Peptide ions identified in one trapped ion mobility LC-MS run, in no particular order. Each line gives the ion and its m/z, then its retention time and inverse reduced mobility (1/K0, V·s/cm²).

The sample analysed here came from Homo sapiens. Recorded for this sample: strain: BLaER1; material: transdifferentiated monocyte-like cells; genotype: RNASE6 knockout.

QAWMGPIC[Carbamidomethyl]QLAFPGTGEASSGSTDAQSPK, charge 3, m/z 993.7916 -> 1/K0 1.210, RT 83.0 min
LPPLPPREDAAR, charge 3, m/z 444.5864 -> 1/K0 0.747, RT 27.6 min
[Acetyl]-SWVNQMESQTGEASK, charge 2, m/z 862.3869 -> 1/K0 1.057, RT 52.4 min
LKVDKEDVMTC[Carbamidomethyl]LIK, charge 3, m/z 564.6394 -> 1/K0 0.831, RT 51.8 min
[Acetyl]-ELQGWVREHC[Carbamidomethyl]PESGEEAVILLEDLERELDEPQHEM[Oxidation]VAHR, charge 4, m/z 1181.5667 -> 1/K0 1.111, RT 59.9 min
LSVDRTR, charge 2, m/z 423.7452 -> 1/K0 0.774, RT 6.5 min
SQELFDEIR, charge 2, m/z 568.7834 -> 1/K0 0.890, RT 51.1 min
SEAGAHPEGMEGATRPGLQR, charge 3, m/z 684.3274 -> 1/K0 0.950, RT 16.6 min
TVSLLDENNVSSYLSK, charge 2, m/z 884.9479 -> 1/K0 1.096, RT 71.9 min
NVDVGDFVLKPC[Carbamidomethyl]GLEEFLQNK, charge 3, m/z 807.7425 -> 1/K0 0.950, RT 87.4 min
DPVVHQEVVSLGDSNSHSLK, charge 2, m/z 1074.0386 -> 1/K0 1.172, RT 87.4 min
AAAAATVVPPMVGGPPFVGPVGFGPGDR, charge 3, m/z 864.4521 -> 1/K0 0.951, RT 86.7 min
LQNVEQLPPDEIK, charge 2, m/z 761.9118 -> 1/K0 1.006, RT 46.4 min
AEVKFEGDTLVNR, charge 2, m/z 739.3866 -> 1/K0 1.016, RT 36.9 min
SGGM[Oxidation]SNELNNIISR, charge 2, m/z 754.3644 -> 1/K0 1.004, RT 44.1 min
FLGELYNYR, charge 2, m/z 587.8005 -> 1/K0 0.895, RT 59.0 min
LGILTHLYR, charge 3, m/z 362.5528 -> 1/K0 0.715, RT 49.4 min
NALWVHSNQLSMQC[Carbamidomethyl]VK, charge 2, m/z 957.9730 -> 1/K0 1.192, RT 51.9 min
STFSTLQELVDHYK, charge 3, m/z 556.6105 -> 1/K0 0.823, RT 78.9 min
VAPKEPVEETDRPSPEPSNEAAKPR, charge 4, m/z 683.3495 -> 1/K0 0.979, RT 15.8 min